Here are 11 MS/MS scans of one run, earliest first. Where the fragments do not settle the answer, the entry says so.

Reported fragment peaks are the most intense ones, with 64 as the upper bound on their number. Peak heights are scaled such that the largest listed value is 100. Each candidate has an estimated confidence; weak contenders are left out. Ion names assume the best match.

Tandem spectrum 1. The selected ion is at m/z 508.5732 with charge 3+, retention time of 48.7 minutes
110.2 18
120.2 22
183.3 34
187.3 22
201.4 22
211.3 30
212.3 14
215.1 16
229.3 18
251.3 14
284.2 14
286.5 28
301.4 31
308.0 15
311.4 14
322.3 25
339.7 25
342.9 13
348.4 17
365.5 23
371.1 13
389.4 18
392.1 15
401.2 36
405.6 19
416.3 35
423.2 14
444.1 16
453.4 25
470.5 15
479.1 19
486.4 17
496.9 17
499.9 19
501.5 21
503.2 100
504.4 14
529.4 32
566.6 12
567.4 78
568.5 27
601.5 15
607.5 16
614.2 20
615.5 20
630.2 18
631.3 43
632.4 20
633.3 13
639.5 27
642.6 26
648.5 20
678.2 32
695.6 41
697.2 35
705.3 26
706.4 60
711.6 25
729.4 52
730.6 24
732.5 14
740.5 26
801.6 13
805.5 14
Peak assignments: y2 +M[+15.9949]R at 322.3, y3 +M at 453.4, y4 +N at 567.4, y5 +Q at 695.6, y5²⁺ at 348.4, y9²⁺ at 566.6, b2 +LD at 229.3, b4 +YH at 529.4, b5 +I at 642.6, b6 +S at 729.4, b6²⁺ at 365.5, b8²⁺ +VQ at 479.1, b10²⁺ +NM at 601.5, imm H at 110.2, y4 13C at 568.5
Rank 1: LDYHISVQNMM[+15.9949]R picked at isotope +1 - 0.85
PTMs: oxidation on M11 | Intensity explained: 27% | Protein match: ATP synthase peripheral stalk subunit b, mitochondrial (Atp5pb, Q9CQQ7) | Protein's organism: Mus musculus | Neutral mass: 1522.698 Da (M+1 peak)

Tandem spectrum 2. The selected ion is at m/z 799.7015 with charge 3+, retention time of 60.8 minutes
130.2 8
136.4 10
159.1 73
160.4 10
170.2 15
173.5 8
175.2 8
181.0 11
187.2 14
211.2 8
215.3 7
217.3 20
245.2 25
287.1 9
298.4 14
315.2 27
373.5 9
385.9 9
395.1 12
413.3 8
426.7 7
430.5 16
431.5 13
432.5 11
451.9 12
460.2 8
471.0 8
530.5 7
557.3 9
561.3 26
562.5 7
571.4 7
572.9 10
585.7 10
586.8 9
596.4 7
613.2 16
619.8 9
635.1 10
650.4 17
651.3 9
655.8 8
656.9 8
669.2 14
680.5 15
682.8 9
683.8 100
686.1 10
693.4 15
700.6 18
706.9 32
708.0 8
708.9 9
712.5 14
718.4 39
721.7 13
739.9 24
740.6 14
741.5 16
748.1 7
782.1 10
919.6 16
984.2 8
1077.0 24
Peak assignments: y1 +R at 175.2, y5 at 561.3, y8²⁺ +PED at 451.9, y12²⁺ at 683.8, y17²⁺ at 984.2, y18²⁺ +W at 1077.0, y18³⁺ at 718.4, b2 +DE at 245.2, b3-H2O at 413.3, a2 at 217.3, imm W at 159.1, y5 13C at 562.5
Rank 1: DEWQ[+0.9840]DEDLPRPLPEDTGVER - 0.25 or DEWQDEDLPRPLPEDTGVER picked at isotope +1 - 0.10
A deamidated peptide is hard to tell from a heavier isotope of the unmodified one.
Neutral mass: 2396.083 Da

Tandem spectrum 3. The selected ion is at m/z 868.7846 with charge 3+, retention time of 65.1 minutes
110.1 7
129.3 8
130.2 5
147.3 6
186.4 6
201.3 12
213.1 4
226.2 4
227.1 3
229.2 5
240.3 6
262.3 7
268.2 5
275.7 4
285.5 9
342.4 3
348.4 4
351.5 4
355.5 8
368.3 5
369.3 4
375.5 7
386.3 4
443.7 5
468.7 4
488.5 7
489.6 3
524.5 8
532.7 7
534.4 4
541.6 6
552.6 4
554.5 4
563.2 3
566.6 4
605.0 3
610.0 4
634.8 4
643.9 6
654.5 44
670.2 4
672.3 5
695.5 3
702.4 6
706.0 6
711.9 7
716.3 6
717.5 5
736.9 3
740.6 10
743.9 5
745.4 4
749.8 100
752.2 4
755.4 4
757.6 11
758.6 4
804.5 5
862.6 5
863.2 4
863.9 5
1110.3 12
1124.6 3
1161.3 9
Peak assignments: none made
Rank 1: unknown
Neutral mass: 2603.332 Da

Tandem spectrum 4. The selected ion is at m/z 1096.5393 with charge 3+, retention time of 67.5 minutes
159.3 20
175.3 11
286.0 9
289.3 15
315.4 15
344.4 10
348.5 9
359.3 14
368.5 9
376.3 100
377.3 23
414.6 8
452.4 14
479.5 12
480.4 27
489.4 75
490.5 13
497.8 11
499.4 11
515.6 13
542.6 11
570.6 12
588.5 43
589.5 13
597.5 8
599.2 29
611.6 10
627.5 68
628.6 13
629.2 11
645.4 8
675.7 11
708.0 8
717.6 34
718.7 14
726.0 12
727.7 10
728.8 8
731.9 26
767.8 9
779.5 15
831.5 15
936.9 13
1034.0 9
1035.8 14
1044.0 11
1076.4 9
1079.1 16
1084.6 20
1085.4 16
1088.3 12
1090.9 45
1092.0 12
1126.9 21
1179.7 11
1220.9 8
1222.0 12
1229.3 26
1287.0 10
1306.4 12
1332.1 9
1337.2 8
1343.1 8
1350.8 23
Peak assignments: y1 +R at 175.3, y2 +N at 289.3, y3 +S at 376.3, y4 +I at 489.4, y5 +V at 588.5, y6 +E at 717.6, y7 +N at 831.5, y19²⁺ at 1034.0, b4 at 480.4, b5 +F at 627.5, b9 at 1035.8, b10²⁺ +W at 611.6, b11²⁺ +Q at 675.7, b12²⁺ +T at 726.0, b21²⁺ at 1179.7, b22²⁺ +V at 1229.3, b24²⁺ +NE at 1350.8, y5-H2O at 570.6, a3 at 315.4, a4 at 452.4, y3-NH3 or y6²⁺ at 359.3, precursor-H2O³⁺ at 1090.9, imm W at 159.3, y3 13C at 377.3, y4 13C at 490.5, y5 13C at 589.5, b5 13C at 628.6, y6 13C at 718.7
Rank 1: LNDHFPLVVWQTGSGTQTN[+0.9840]M[+15.9949]NVNEVISNR - 0.25 or LNDHFPLVVWQTGSGTQTNM[+15.9949]N[+0.9840]VNEVISNR - 0.20 or LNDHFPLVVWQTGSGTQTNM[+15.9949]NVNEVISNR picked at isotope +1 - 0.20 or LNDHFPLVVWQ[+0.9840]TGSGTQTNM[+15.9949]NVNEVISNR - 0.15
Protein match: Fumarate hydratase, mitochondrial (Fh, P97807) | Protein's organism: Mus musculus | Neutral mass: 3286.596 Da

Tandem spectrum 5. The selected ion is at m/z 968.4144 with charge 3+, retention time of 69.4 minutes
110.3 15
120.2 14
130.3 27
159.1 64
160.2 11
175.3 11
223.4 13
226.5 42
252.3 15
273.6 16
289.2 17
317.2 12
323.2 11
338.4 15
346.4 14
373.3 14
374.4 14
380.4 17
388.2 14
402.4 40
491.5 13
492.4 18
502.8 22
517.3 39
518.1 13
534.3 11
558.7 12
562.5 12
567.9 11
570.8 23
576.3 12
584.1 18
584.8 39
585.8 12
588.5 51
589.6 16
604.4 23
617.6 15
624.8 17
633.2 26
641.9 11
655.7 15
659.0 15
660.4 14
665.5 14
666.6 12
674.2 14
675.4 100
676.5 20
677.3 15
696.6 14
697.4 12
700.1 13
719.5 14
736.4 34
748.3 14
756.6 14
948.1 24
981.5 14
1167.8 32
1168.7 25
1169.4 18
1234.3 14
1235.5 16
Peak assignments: y1 +R at 175.3, y2 +N at 289.2, y3 +L at 402.4, y4 +D at 517.3, y5 +A at 588.5, y6 +S at 675.4, y6²⁺ at 338.4, b3 +ANH at 323.2, b4 +G at 380.4, b6 +PG at 534.3, b7 +M at 665.5, b8 +A at 736.4, b10 +MN at 981.5, b10²⁺ at 491.5, b12²⁺ +WP at 633.2, b17-H2O²⁺ at 948.1, imm F at 120.2, imm W at 159.1, y5 13C at 589.6, y6 13C at 676.5
Rank 1: ANHGPGMAMNWPQFEDEEWSADLNR picked at isotope +1 - 0.65 or ANHGPGMAMNWPQ[+0.9840]FEDEEWSADLNR - 0.15 or ANHGPGMAMN[+0.9840]WPQFEDEEWSADLNR - 0.05
Protein match: Protein kinase C and casein kinase substrate in neurons 2 (Pacsin2, A0A338P6P7) | Protein's organism: Mus musculus | Neutral mass: 2902.221 Da (M+1 peak)

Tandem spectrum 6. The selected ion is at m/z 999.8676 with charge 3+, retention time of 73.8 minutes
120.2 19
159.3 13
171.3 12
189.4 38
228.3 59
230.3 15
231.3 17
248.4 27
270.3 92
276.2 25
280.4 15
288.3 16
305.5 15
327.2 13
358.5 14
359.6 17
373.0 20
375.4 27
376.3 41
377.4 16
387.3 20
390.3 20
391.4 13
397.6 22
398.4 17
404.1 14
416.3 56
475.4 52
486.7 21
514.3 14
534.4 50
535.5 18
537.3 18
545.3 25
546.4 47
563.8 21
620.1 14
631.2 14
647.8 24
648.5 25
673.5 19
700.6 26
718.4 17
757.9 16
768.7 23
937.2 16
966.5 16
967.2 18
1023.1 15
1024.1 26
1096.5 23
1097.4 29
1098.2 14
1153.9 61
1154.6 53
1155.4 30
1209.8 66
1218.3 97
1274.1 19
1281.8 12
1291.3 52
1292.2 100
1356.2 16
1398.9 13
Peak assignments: y2 +TK at 248.4, y3 +Q at 376.3, y4 +V at 475.4, y5 +A at 546.4, y13 at 1398.9, y14²⁺ +H at 768.7, y19²⁺ at 1023.1, y21²⁺ +NF at 1153.9, y23²⁺ +FQ at 1291.3, y25³⁺ +VQ at 937.2, b2 +TS at 189.4, b3 +V at 288.3, b4 +Q at 416.3, y2-H2O at 230.3, b2-H2O at 171.3, b3-H2O at 270.3, imm F at 120.2
Rank 1: TSVQFQNFLPTVVHPGDLQTQLAVQTK picked at isotope +1 - 0.75 or TSVQFQN[+0.9840]FLPTVVHPGDLQTQLAVQTK - 0.10
A deamidated peptide is hard to tell from a heavier isotope of the unmodified one.
Protein match: AP-2 complex subunit alpha-1 (Ap2a1, P17426) | Protein's organism: Mus musculus | Neutral mass: 2996.581 Da (M+1 peak)

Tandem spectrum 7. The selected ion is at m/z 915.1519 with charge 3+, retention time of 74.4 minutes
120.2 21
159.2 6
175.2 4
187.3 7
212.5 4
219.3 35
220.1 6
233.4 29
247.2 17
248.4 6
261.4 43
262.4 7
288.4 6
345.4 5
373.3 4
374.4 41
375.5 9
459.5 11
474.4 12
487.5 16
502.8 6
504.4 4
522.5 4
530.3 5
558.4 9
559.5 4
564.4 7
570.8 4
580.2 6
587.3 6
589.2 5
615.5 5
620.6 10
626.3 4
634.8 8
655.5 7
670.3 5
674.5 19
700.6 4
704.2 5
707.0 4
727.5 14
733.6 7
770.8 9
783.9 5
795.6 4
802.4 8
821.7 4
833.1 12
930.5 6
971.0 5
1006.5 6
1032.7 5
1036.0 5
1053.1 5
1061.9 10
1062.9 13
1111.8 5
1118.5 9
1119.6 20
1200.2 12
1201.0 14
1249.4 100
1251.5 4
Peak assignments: y1 +R at 175.2, y2 +L at 288.4, y4 +SV at 474.4, y6 +SL at 674.5, y7 +Q at 802.4, y9 +GA at 930.5, y10²⁺ +I at 522.5, y21²⁺ at 1118.5, y22²⁺ +Y at 1200.2, y23³⁺ +P at 833.1, b2 +FV at 247.2, b6 at 733.6, y12-H2O²⁺ at 634.8, y20-H2O²⁺ at 1053.1, b14-H2O²⁺ at 783.9, a2 at 219.3, b11²⁺ or b5 at 620.6, imm F at 120.2
Rank 1: FVPYLIAGIQHGC[+57.0215]QDIGAQSLSVLR picked at isotope +1 - 0.80
Neutral mass: 2742.434 Da (M+1 peak)

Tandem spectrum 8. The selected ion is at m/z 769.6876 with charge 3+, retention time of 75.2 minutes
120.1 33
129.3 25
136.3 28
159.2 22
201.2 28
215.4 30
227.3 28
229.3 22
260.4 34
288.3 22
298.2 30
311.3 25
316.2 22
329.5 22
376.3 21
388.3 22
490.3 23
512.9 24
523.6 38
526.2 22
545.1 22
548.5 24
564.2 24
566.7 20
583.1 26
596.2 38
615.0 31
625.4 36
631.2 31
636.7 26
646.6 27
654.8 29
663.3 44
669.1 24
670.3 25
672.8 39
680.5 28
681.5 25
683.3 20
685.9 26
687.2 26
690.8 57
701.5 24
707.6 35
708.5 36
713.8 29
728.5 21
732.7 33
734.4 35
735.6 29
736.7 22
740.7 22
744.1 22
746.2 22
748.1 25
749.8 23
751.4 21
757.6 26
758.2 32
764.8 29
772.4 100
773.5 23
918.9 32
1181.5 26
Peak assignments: none made
Rank 1: not identified
Neutral mass: 2306.041 Da

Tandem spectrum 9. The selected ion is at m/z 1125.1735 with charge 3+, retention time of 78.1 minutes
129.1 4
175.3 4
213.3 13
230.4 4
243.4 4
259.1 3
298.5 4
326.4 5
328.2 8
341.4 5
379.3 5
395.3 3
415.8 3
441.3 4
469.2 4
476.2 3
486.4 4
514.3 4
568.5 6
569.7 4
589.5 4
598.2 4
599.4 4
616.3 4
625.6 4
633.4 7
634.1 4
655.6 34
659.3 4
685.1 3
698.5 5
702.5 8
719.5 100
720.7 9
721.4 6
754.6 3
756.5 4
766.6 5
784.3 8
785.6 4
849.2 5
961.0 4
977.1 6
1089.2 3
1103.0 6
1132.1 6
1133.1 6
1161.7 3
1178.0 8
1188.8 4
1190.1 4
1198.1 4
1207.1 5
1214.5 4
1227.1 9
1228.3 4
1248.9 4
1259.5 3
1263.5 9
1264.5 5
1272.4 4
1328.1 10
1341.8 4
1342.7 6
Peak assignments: y1 +R at 175.3, y3 +M[+15.9949]G at 379.3, y6 +PNE at 719.5, y10 at 1161.7, b2 +KT at 230.4, b11 at 1342.7, b22²⁺ at 1263.5, b23²⁺ +E at 1328.1, y6-NH3 at 702.5, b2-NH3 at 213.3, y6 13C at 720.7
Rank 1: KTQQ[+0.9840]FFDEMADPDLLEESSSLLEPNEM[+15.9949]GR - 0.15 or KTQ[+0.9840]QFFDEMADPDLLEESSSLLEPNEM[+15.9949]GR - 0.10
Too few site-determining ions to place the modification firmly.
Neutral mass: 3372.499 Da

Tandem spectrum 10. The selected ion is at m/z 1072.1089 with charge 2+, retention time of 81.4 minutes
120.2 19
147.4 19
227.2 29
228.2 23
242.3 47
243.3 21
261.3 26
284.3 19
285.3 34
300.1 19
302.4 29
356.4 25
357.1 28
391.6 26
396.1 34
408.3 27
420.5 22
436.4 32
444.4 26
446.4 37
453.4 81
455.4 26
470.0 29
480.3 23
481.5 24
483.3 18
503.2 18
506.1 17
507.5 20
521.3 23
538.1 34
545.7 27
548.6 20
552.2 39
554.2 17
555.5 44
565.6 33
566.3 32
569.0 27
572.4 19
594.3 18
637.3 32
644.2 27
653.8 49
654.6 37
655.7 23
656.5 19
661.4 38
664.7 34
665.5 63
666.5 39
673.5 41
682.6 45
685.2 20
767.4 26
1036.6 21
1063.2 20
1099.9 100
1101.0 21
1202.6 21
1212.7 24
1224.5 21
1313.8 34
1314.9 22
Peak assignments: y1 +K at 147.4, y4 +SVI at 446.4, y5 +V at 545.7, y6 +Q at 673.5, y10 at 1099.9, y11 +L at 1212.7, y12 +T at 1313.8, b3 +LNG at 285.3, b7 at 682.6, y2-H2O at 242.3, b5-NH3 at 453.4, b6-NH3 at 566.3, b7-NH3 at 665.5, imm F at 120.2, y10 13C at 1101.0, y12 13C at 1314.9
Rank 1: LNGQGLVFTLPLTDQVSVIK picked at isotope +1 - 0.80
Neutral mass: 2142.203 Da (M+1 peak)

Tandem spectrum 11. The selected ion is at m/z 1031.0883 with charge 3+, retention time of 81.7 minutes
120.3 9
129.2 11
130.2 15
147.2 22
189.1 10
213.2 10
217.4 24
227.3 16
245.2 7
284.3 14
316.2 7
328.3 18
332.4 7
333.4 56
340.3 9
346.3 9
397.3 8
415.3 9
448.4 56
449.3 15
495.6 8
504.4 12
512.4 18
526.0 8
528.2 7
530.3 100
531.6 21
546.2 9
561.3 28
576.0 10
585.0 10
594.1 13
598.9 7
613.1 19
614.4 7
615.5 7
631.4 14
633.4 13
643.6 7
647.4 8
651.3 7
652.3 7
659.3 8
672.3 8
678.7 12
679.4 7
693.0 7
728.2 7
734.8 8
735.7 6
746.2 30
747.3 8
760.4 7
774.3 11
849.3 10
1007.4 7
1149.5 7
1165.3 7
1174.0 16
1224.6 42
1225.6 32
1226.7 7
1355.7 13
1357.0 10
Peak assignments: y1 +K at 147.2, y2 +W at 333.4, y3 +D at 448.4, y4 +I at 561.3, y8²⁺ at 504.4, y11 +MGC[+57.0215] at 1355.7, y11²⁺ at 678.7, b6 at 631.4, b7 +D at 746.2, y1-H2O at 129.2, y1-NH3 at 130.2, y9-H2O at 1149.5, a2 at 189.1, y10²⁺ or b11²⁺ at 613.1, y10 or b11 at 1224.6, imm F at 120.3, y3 13C at 449.3, b7 13C at 747.3
Rank 1: SEPDDSDPFSFDGPEIMGC[+57.0215]TGC[+57.0215]QIDWK picked at isotope +1 - 0.90
PTMs: carbamidomethylation on C19 and carbamidomethylation on C22 | Intensity explained: 40% | Protein match: Nucleosome assembly protein 1-like 1 (Nap1l1, P28656) | Protein's organism: Mus musculus | Neutral mass: 3090.243 Da (M+1 peak)

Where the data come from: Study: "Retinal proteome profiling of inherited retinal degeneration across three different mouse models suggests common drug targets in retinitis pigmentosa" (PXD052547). The sample was obtained from Mus musculus. Conditions of this sample: material: retina; genotype: RhoP23H/WT heterozygous; health: retinitis pigmentosa model (autosomal dominant). Cleaved with trypsin. Instrument: Orbitrap Fusion Lumos; fragmentation: HCD. Fragments were measured at unit resolution, so match them within 0.5 m/z.